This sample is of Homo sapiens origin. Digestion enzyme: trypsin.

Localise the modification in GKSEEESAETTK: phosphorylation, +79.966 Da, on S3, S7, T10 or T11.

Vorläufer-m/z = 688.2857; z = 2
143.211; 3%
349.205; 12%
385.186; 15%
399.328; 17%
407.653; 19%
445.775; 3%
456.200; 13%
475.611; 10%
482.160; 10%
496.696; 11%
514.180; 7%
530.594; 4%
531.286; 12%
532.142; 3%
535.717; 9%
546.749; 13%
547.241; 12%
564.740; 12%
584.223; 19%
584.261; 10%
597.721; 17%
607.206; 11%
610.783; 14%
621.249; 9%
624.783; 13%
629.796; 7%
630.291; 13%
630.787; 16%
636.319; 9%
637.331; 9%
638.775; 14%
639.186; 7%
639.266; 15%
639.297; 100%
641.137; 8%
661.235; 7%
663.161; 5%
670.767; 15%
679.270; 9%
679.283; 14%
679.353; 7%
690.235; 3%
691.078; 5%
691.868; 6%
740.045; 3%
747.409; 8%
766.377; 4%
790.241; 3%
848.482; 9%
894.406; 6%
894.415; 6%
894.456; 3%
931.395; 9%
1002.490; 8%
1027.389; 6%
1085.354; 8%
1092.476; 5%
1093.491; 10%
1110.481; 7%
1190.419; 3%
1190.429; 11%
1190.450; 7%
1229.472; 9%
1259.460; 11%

Localized to S3: GKS[Phospho]EEESAETTK. Putting the modification on S3 matches b4 at 482.160, y6 at 636.319 and y8 at 894.406; putting it on S7 does not. y3 at 349.205, b4 at 482.160 and y6 at 636.319: consistent with S3, not with T10. Judged by y3 at 349.205, b4 at 482.160 and y6 at 636.319, the fit is to S3 and not to T11.

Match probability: 0.99
Annotation: y3 +TTK at 349.205; y6 +SAE at 636.319; y8 +EE at 894.406; y10 +S[Phospho]E at 1190.450; b4 at 482.160; b9(2+) at 514.180; b11 +TT at 1229.472; y5-H2O at 531.286; y10-H3PO4 at 1092.476; y10-H3PO4(2+) at 546.749; y11-H3PO4(2+) at 610.783; prec-H3PO4(2+) at 639.297; prec-H2O(2+) at 679.283